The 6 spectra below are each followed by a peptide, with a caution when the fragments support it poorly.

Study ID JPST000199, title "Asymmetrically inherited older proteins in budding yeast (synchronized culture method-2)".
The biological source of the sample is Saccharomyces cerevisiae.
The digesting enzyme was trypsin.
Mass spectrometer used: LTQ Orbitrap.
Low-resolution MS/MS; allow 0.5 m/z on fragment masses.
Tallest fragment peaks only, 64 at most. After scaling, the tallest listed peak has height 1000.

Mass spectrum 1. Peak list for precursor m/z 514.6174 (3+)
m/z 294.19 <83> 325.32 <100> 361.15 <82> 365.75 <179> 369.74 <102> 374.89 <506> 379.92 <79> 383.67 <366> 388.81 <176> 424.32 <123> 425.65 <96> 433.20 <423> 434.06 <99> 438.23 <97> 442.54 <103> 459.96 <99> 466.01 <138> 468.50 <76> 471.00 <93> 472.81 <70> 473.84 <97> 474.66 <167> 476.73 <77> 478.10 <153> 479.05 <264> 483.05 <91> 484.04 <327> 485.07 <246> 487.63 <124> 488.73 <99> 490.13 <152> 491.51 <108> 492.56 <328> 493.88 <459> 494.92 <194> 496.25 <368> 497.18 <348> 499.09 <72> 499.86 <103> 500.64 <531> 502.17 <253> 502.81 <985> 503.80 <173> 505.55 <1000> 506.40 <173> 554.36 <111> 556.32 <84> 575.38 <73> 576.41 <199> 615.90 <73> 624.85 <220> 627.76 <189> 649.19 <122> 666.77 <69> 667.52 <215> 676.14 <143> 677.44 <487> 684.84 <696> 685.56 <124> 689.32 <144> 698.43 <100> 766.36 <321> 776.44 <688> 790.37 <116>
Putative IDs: {"THEPTTVVTYLFK[Label:13C(6)]": "tentative"}
Interpreted peaks: 776.44 -> y6, 677.44 -> y5, 433.20 -> b8++, 383.67 -> b7++, 484.04 -> b9++, 766.36 -> b7, 576.41 -> y4, 388.81 -> y6++, 438.23 -> y7++, 379.92 -> y6-H2O++

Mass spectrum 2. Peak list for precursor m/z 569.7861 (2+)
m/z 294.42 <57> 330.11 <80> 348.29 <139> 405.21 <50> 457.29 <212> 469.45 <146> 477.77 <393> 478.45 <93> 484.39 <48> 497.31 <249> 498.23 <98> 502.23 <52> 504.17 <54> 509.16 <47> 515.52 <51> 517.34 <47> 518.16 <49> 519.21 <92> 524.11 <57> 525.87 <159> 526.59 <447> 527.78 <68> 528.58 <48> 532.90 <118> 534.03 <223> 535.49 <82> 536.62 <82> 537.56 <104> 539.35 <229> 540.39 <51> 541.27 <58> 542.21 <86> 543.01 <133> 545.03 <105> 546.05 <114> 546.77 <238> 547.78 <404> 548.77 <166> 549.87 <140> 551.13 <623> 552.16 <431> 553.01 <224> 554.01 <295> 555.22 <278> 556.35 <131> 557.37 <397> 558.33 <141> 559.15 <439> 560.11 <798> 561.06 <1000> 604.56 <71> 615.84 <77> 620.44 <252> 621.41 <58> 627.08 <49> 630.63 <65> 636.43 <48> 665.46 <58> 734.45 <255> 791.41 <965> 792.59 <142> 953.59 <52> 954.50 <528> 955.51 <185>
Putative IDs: {"SPYGNYYLR[Label:13C(6)]": "firm"}
Intensity explained: 38%; Protein match: Ribonuclease T2-like (RNY1, Q02933); Protein positions: 342-350
Interpreted peaks: 561.06 -> parent-H2O++, 791.41 -> y6, 954.50 -> y7, 526.59 -> y8++, 477.77 -> y7++, 734.45 -> y5, 620.44 -> y4, 457.29 -> y3, 955.51 -> y7 iso1, 792.59 -> y6 iso1, 348.29 -> b3, 519.21 -> b5, 330.11 -> b3-H2O, 621.41 -> y4 iso1, 502.23 -> b5-NH3, 405.21 -> b4

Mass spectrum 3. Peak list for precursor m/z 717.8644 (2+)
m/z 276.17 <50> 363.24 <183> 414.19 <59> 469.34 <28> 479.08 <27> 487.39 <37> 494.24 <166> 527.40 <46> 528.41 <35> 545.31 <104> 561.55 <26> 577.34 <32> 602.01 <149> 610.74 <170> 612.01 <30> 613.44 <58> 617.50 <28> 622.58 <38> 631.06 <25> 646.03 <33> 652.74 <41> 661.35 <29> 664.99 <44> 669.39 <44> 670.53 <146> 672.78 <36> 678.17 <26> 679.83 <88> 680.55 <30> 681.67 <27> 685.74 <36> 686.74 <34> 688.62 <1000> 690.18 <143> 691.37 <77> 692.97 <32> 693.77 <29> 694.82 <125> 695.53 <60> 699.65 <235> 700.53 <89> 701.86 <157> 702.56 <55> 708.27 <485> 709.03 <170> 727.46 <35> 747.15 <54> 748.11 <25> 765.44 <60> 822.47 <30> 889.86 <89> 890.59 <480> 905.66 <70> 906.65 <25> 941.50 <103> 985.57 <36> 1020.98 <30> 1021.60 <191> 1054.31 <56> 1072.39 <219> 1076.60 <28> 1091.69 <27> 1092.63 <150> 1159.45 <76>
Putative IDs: {"ITQAMYGGLMSTR[Label:13C(6)]": "firm"}
Intensity explained: 26%; Protein match: 4-hydroxy-4-methyl-2-oxoglutarate aldolase (YER010C, P40011); Protein positions: 94-106
Interpreted peaks: 890.59 -> y8, 1021.60 -> y9, 610.74 -> y11++, 1092.63 -> y10, 602.01 -> y11-H2O++, 670.53 -> y6, 545.31 -> b5, 765.44 -> b7, 414.19 -> b4, 613.44 -> y5, 527.40 -> b5-H2O, 727.46 -> y7, 822.47 -> b8

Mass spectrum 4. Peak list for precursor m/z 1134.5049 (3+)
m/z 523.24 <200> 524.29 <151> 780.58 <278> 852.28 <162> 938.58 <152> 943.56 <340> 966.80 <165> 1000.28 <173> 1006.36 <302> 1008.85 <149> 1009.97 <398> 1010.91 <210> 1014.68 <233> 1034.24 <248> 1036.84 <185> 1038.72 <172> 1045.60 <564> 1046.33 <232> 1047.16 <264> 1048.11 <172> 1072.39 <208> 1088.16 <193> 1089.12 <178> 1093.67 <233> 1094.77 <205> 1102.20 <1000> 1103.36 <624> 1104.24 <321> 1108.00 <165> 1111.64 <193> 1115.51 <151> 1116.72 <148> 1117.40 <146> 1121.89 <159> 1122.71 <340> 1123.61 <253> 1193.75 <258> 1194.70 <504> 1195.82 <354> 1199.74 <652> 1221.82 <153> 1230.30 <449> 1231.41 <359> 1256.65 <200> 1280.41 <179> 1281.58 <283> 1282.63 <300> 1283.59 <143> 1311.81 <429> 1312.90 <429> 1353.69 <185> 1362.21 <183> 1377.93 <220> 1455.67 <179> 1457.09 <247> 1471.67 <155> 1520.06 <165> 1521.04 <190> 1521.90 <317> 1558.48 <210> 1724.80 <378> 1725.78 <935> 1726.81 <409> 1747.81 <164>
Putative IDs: {"SVVSC[Carbamidomethyl]DIEC[Carbamidomethyl]HFHNDTGC[Carbamidomethyl]AIANAYTALEGGAR[Label:13C(6)]": "good"}
Intensity explained: 36%
Interpreted peaks: 1102.20 -> b19++, 1199.74 -> y12, 1045.60 -> b18++, 1194.70 -> b21++, 1230.30 -> b22++, 1312.90 -> y13, 1311.81 -> b23++, 1009.97 -> b17++, 943.56 -> y9, 780.58 -> y8, 1014.68 -> y10, 1377.93 -> y25++, 1256.65 -> y23++, 1111.64 -> y11-NH3, 1362.21 -> b24++, 1108.00 -> y21++, 1471.67 -> b12

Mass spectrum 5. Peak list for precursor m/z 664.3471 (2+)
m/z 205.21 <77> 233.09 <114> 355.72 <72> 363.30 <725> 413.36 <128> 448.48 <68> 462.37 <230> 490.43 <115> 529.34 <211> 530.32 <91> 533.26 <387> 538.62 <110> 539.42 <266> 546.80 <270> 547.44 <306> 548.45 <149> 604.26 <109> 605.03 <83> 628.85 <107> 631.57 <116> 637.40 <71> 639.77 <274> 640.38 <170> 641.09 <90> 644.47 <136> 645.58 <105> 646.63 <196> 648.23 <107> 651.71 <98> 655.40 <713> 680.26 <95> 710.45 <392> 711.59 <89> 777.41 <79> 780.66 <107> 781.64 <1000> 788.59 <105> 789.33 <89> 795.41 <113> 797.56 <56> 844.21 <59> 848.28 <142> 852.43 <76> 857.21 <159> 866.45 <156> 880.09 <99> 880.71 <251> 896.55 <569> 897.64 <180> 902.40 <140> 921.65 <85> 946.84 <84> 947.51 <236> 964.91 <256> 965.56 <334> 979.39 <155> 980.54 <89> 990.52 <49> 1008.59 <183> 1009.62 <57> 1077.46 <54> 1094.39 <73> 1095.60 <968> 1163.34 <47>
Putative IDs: {"TMSQVLEAVSEK[Label:13C(6)]": "fair"}
Interpreted peaks: 781.64 -> y7, 1095.60 -> y10, 655.40 -> parent-H2O++, 547.44 -> b5, 539.42 -> y5, 880.71 -> y8, 529.34 -> b5-H2O, 1008.59 -> y9, 548.45 -> b5 iso1, 233.09 -> b2, 789.33 -> b7, 205.21 -> a2, 448.48 -> b4, 1009.62 -> y9 iso1, 990.52 -> y9-H2O

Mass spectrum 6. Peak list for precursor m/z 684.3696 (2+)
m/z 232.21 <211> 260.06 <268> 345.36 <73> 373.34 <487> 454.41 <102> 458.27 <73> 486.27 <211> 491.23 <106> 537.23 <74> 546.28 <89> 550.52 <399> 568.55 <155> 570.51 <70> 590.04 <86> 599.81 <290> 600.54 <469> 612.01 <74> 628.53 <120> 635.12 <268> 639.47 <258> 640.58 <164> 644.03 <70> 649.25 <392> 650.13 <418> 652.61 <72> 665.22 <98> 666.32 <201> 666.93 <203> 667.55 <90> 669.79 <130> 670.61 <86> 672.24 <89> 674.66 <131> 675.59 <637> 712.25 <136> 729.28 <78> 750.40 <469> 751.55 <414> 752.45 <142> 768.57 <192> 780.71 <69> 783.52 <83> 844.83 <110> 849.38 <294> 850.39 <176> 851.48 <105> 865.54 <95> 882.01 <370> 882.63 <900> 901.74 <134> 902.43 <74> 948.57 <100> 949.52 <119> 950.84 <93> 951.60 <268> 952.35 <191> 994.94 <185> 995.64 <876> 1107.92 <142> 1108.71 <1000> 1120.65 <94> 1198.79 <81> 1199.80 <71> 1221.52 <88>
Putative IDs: {"C[Carbamidomethyl]VIINEANSLTK[Label:13C(6)]": "firm"}
Intensity explained: 46%; Protein match: Replication factor C subunit 5 (RFC5, P38251); Protein positions: 137-148
Interpreted peaks: 1108.71 -> y10, 882.63 -> y8, 995.64 -> y9, 675.59 -> parent-H2O++, 373.34 -> b3, 600.54 -> b5, 260.06 -> b2, 639.47 -> y6, 486.27 -> b4, 232.21 -> a2, 768.57 -> y7, 568.55 -> y5, 454.41 -> y4, 865.54 -> y8-NH3, 783.52 -> b7-NH3, 1198.79 -> b11-NH3, 729.28 -> b6, 458.27 -> a4, 345.36 -> a3, 1199.80 -> b11-NH3 iso1